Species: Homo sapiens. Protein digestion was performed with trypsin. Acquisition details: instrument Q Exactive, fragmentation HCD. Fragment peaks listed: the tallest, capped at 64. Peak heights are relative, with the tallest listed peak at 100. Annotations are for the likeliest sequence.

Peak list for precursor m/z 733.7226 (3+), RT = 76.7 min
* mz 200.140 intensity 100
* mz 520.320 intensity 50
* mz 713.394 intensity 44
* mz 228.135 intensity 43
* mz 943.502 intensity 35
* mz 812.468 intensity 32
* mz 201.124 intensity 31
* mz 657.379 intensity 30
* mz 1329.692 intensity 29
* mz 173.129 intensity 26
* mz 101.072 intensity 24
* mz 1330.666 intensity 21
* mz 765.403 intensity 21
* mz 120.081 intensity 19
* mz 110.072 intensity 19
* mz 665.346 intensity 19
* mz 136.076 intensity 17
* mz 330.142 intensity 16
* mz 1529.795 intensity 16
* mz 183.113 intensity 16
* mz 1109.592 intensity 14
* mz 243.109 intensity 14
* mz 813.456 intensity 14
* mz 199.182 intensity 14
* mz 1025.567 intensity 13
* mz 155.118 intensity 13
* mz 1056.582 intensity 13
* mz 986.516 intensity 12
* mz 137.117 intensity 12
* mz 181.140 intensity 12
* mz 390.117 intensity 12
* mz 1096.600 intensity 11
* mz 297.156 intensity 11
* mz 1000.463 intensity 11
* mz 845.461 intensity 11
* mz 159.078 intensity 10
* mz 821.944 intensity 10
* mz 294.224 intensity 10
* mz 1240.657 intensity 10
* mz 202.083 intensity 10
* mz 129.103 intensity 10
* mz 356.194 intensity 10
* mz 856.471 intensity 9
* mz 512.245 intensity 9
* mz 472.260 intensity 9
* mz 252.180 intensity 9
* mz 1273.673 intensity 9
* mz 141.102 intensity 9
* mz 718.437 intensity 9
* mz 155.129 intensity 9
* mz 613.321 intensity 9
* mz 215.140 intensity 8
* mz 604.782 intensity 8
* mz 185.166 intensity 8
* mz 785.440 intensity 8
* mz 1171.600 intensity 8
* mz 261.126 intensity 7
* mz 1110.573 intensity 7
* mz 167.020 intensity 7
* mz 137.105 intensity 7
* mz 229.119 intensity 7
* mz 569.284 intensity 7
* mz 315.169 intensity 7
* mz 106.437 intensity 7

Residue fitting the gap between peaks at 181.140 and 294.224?
The interval measures 113.084 and matches leucine or isoleucine (L/I), residue mass 113.084.

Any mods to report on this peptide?
Yes. What should be reported: a heavy SILAC label on R20.

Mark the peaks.
mz,ion
181.14,y1
294.22,y2
520.32,y4
657.38,y5
785.44,y6
856.47,y7
943.50,y8
472.26,y8^2
1056.58,y9
1171.60,y10
1329.69,y12
665.35,y12^2
1529.80,y14
765.40,y14^2
821.94,y15^2
986.52,y18^2
228.14,b2
315.17,b3
297.16,b3-H2O
200.14,a2
159.08,GT internal
173.13,IS-CO internal
183.11,IS-H2O internal
201.12,IS internal
202.08,SN internal
229.12,DI internal
243.11,NQ internal
330.14,SNQ internal
356.19,NQL internal
101.07,imm(Q)
110.07,imm(H)

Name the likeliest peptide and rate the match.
{"NISNQLSIGTDISAQHPELR(+6)": 0.99}

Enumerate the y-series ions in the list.
y1, y2, y4, y5, y6, y7, y8, y9, y10, y12, y14, y15 and y18.

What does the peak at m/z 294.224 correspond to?
What appears at m/z 294.224 is y2, namely the last 2 residues (LR), charge 1+.